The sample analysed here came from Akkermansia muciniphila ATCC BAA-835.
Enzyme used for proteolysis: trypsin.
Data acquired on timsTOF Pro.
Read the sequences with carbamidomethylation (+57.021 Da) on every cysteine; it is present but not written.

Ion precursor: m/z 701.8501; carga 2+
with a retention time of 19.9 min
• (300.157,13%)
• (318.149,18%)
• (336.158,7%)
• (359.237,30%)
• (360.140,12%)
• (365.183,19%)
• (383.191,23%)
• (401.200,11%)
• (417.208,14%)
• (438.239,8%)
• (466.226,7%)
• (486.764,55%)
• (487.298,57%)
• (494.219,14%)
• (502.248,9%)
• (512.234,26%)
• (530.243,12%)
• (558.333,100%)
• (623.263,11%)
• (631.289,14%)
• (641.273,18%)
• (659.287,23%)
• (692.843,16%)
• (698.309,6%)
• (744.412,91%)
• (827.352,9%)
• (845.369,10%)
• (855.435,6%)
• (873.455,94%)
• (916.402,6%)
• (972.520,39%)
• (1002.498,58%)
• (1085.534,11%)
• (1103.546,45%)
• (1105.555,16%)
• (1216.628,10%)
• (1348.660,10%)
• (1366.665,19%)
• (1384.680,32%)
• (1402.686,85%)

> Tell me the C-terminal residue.
Arginine (R)

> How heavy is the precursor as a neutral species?
1401.686 Da, which is the difference m/z − 1.00728 multiplied by 2.

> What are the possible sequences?
1) EGLTEEWAQLAR (prob. 99%)

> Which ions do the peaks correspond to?
300.157 [b3]; 359.237 [y3]; 360.140 [int. TEE]; 383.191 [b4-18]; 401.200 [b4]; 487.298 [y4]; 502.248 [a5]; 512.234 [b5-18]; 530.243 [b5]; 558.333 [y5]; 631.289 [a6]; 641.273 [b6-18]; 659.287 [b6]; 692.843 [parent-18^2]; 744.412 [y6]; 827.352 [b7-18]; 845.369 [b7]; 855.435 [y7-18]; 873.455 [y7]; 916.402 [b8]; 1002.498 [y8]; 1085.534 [y9-18]; 1103.546 [y9]; 1216.628 [y10]; 1402.686 [parent]

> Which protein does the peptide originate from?
alpha-L-fucosidase (Amuc_0010, B2UL68), residues 148 to 159.

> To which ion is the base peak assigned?
The signal at m/z 558.333 is annotated y5: the last 5 residues (AQLAR), charge 1+.

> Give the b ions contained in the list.
b3, b4, b5, b6, b7 and b8.